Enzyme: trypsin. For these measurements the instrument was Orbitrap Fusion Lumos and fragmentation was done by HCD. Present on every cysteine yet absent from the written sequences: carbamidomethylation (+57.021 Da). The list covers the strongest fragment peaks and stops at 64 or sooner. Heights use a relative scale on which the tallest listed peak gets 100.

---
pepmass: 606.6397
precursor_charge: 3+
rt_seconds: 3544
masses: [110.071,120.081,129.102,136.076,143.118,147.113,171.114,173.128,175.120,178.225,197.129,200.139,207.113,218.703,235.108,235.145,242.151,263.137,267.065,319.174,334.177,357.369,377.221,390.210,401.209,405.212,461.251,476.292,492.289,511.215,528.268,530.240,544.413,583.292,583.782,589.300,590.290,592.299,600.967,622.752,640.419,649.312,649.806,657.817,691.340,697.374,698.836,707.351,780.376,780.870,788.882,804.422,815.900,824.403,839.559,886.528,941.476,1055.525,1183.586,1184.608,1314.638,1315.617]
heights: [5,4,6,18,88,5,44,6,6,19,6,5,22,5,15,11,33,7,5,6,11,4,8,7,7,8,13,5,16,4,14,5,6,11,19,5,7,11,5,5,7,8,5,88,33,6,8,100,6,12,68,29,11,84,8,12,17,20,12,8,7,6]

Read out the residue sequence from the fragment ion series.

Precursor m/z 606.6397 at 3+ works out to 1816.897 Da neutral mass.

y fragments, read from the C-terminus, starting with one water and one proton (19.018):
y1 175.120: +156.102 = R
y3 319.174: +144.054 = a mass that would fit G + S
y4 390.210: +71.036 = A
y5 461.251: +71.041 = A
y6 590.290: +129.039 = E
y7 691.340: +101.050 = T
y8 804.422: +113.082 = L/I
y9 941.476: +137.054 = H
y10 1055.525: +114.049 = N
y11 1183.586: +128.061 = Q
y12 1314.638: +131.052 = M
Going from the last y ion to the whole peptide (MH+): 503.27 = a stretch that the mass alone does not identify

b series from the N-terminal end, starting value H+ (1.007):
b2 171.114: +170.107 = a mass that would fit A + V, or G + L/I
b3 242.151: +71.037 = A
b4 405.212: +163.061 = Y

Between the cleavages of b 405.212 and y 1314.638, by the precursor mass: 99.06 = V

So far the sequence reads [gap 170.107]AYVMQNHLTEAA[gap 144.054]R, with masses in place of the unread parts. L = Leu or Ile.

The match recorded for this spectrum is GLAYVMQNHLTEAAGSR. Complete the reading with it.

- GL: calculated 170.106, observed 170.107
- GS: calculated 144.053, observed 144.054
Calculated mass 1816.889 Da; observed 1816.897 Da.

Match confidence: very strong, 99%
Fragment assignments: 110.071 H immonium, 136.076 Y immonium, 143.118 a2, 171.114 b2, 175.120 y1, 207.113 internal-AY-CO, 235.108 internal-AY, 242.151 b3, 319.174 y3, 334.177 internal-AYV, 377.221 a4, 390.210 y4, 405.212 b4, 461.251 y5, 528.268 y10 2+, 583.292 y11-H2O 2+, 583.782 y11-NH3 2+, 590.290 y6, 592.299 y11 2+, 600.967 precursor-NH3 3+, 657.817 y12 2+, 691.340 y7, 698.836 y13-NH3 2+, 707.351 y13 2+, 780.376 y14-NH3 2+, 788.882 y14 2+, 804.422 y8, 824.403 y15 2+, 941.476 y9, 1055.525 y10, 1183.586 y11, 1314.638 y12